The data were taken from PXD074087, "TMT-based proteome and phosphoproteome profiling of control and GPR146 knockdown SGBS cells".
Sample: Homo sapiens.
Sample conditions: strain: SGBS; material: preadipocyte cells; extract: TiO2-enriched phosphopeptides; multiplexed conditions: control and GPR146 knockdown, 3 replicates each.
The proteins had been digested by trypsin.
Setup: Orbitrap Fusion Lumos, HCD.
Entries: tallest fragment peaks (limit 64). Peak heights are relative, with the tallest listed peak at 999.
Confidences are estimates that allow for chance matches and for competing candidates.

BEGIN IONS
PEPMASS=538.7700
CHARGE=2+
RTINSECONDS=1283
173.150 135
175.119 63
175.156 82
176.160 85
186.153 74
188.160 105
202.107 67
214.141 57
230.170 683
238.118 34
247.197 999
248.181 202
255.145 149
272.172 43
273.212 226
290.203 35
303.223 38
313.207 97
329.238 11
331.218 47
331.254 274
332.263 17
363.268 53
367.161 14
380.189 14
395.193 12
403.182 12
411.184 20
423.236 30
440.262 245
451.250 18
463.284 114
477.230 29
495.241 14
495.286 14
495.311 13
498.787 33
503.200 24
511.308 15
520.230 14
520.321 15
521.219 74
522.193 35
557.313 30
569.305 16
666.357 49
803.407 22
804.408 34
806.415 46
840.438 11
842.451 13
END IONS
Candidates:
1. (+229.16)-T(+79.97)PEPAPR 90%
Modifications: a TMT 6/10/11-plex tag on the N-terminus and phosphorylation on T1
Intensity explained: 29%
Backbone bonds with an ion: 5 of 6
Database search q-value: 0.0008
Neutral mass: 1075.525 Da
Order taken from the database: P4-A5
Fragment ions: 175.119 = y(1) | 230.170 = intact tag | 255.145 = y(2)-NH3 | 272.172 = y(2) | 411.184 = b(1) | 423.236 = y(4)-NH3 | 440.262 = y(4) | 569.305 = y(5) | 666.357 = y(6)